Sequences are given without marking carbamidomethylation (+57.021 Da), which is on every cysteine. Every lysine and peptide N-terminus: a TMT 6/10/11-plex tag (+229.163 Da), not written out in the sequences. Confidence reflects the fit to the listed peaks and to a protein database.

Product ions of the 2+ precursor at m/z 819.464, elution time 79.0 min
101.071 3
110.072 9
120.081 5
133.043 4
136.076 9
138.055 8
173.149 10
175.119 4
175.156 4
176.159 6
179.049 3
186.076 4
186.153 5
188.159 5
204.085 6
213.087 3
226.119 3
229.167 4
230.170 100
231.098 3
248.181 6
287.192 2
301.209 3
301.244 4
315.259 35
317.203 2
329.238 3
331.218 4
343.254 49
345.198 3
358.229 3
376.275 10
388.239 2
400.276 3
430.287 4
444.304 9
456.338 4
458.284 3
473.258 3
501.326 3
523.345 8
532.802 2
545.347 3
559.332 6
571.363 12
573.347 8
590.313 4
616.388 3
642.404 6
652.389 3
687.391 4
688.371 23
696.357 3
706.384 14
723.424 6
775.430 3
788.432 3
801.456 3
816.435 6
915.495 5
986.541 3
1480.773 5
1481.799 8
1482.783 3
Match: LSEEQVAEFK
Confidence in the match: firm
Runners-up: -
Explained intensity: 54%; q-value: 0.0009; Source protein: Calmodulin like 5 (CALML5, A0A9L0RU14); Organism: Equus caballus
Assigned peaks:
- whole tag, 230.17
- b1, 343.25
- a1, 315.26
- b4, 688.37
- y1, 376.28
- y2, 523.35
- b5, 816.44
- b3, 559.33
- y4, 723.42
- imm F, 120.08
- b6, 915.50
- b2, 430.29
- b7, 986.54
- a5, 788.43
- y3, 652.39
- imm Q, 101.07

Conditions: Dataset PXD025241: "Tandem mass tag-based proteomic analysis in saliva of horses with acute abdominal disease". The sample derives from Equus caballus. The sample: material: saliva; mixed conditions: acute abdominal disease and healthy horses with pooled internal standard. Cleaved with trypsin. Acquisition instrument: Q Exactive Plus.